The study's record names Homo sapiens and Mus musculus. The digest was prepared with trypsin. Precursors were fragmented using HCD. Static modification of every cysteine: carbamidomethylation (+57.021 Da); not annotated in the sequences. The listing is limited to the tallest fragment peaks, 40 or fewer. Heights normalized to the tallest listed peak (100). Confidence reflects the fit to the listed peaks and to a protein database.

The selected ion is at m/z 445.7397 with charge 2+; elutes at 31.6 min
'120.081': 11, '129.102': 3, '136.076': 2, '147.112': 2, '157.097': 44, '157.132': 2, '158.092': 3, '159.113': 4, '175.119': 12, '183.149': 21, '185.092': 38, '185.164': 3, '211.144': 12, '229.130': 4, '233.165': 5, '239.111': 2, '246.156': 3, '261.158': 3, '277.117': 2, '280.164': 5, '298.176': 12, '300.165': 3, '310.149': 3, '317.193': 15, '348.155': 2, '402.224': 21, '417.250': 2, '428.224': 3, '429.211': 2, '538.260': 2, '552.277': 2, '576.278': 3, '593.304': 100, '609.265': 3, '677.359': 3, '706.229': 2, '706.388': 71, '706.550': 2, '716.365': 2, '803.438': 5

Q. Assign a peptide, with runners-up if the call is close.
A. SPLFEAAR (confidence 99%)

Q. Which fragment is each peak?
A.
mz,ion
120.081,imm. F
157.097,a_2
158.092,y_1-NH3
175.119,y_1
183.149,internal-PL-CO
185.092,b_2
211.144,internal-PL
229.130,y_2-NH3
233.165,internal-LF-CO
246.156,y_2
261.158,internal-LF
277.117,internal-FE
280.164,b_3-H2O
298.176,b_3
300.165,y_3-NH3
317.193,y_3
348.155,internal-FEA
402.224,y_7 2+
428.224,y_4-H2O
429.211,y_4-NH3
576.278,y_5-NH3
593.304,y_5
706.388,y_6
716.365,b_7
803.438,y_7

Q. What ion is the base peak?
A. m/z 593.304: y_5, the last 5 residues (FEAAR), charge 1+.

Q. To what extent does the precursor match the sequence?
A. Calc. m/z 445.7402, error -1.0 ppm.

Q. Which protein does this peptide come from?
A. Huntingtin (Htt, P42859, Mus musculus), residues 2141 to 2148.

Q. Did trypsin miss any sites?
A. It has none.